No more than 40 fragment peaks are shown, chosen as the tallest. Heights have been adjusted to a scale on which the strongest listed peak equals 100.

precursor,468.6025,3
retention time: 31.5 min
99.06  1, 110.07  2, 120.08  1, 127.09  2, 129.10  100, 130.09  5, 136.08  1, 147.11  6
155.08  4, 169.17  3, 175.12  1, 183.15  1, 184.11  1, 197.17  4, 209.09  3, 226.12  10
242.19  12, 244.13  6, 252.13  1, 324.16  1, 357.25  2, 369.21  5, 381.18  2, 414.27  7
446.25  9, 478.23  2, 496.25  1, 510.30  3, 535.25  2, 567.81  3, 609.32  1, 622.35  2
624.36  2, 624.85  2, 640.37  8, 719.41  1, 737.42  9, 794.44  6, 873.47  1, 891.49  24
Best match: (+57.02)-VLDKPGPPEGPLK
P(correct): 0.90
Other candidates: nothing close
Mods: carbamidomethylation on the N-terminus | Chemical formula: C64H106N16O19 | Mass error: +2.6 ppm | Matched intensity: 85% | Backbone bonds with an ion: 10 of 12
Fragment matches:
m/z 127.09: PG-28 internal
m/z 129.10: a1
m/z 130.09: y1-17
m/z 147.11: y1
m/z 155.08: PG internal
m/z 242.19: a2
m/z 244.13: DK internal
m/z 252.13: PGP internal
m/z 324.16: PPE internal
m/z 357.25: y3
m/z 369.21: y7^2
m/z 381.18: GPPE internal
m/z 414.27: y4
m/z 446.25: y9^2
m/z 478.23: PGPPE internal
m/z 510.30: y10^2
m/z 535.25: PGPPEG internal
m/z 567.81: y11^2
m/z 624.36: y12^2
m/z 640.37: y6
m/z 719.41: y7-18
m/z 737.42: y7
m/z 794.44: y8
m/z 891.49: y9

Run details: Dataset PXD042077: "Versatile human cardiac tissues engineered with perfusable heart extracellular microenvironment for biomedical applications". organism=Sus scrofa domesticus. Digestion was done with trypsin. Data were collected with HCD fragmentation on Q Exactive HF.